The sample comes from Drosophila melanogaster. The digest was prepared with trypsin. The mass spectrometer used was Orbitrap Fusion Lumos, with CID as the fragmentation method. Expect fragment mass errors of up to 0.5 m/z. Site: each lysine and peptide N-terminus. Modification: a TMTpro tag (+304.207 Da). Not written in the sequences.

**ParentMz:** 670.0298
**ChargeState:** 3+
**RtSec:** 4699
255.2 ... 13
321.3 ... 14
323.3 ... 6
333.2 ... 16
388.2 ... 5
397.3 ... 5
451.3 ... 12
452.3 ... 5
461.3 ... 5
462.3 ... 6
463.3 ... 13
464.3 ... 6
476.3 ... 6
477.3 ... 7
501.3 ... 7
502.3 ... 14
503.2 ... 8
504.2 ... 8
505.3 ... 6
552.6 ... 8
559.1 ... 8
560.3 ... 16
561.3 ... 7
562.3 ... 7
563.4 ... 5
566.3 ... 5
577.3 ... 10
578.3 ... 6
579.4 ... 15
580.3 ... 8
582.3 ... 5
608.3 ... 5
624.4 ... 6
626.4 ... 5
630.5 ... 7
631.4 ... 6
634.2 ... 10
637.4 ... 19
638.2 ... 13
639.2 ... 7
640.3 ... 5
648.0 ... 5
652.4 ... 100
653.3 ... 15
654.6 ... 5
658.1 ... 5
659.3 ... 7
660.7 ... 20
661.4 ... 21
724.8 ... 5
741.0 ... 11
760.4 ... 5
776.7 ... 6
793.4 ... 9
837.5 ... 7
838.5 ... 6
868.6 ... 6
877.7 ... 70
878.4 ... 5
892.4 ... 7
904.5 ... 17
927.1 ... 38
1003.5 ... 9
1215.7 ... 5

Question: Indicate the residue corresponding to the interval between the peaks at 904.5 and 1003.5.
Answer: The observed gap, 99.0, agrees with the residue mass of valine (V), 99.1.

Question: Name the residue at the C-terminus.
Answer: The residue is histidine (H).

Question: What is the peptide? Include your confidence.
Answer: {"ELLEDVIVHQASDVH": 0.99}

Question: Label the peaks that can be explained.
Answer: y2+ at 255.2 | y7++ at 397.3 | y10++ at 552.6 | b7++ at 559.1 | b10++ at 741.0 | b11++ at 776.7 | y7+ at 793.4 | b13++ at 877.7 | y8+ at 892.4 | b5+ at 904.5 | b14++ at 927.1 | b6+ at 1003.5 | b8+ at 1215.7

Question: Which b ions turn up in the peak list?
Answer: b5, b6, b7, b8, b10, b11, b13 and b14.